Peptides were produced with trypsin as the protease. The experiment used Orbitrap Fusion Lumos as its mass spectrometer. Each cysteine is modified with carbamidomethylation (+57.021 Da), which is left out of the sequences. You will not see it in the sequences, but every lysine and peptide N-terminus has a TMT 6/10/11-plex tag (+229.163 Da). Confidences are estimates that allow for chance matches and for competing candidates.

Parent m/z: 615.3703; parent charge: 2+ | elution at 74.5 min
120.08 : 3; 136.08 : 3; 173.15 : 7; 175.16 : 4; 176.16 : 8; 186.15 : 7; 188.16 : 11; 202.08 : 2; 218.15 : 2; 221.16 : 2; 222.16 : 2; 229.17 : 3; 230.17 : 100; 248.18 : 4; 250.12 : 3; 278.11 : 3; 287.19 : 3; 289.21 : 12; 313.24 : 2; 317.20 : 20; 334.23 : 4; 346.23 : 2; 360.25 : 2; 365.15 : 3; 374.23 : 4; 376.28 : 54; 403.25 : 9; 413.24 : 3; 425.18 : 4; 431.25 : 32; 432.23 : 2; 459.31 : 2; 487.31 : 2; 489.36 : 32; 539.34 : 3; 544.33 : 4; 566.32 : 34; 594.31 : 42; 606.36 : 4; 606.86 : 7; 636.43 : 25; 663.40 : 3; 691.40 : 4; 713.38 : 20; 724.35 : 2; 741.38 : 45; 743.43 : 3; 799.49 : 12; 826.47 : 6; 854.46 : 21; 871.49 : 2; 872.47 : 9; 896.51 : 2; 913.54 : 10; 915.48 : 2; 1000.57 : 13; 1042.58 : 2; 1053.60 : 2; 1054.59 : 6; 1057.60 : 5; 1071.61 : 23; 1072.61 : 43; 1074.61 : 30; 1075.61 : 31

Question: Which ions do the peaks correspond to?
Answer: 376.28: y1 +K; 539.34: y2 +Y; 743.43: y4 +GF; 287.19: b1 +G; 374.23: b2 +S; 487.31: b3 +L; 544.33: b4 +G; 691.40: b5 +F; 854.46: b6 +Y; 346.23: a2; 459.31: a3; 663.40: a5; 826.47: a6; 606.36: p-H2O++; 606.86: p-NH3++; 120.08: Imm-F; 136.08: Imm-Y; 230.17: intact tag

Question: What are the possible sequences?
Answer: GSLGFYK, firm, 99%

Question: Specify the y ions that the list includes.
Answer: y1, y2 and y4.

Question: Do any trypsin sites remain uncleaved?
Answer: Zero.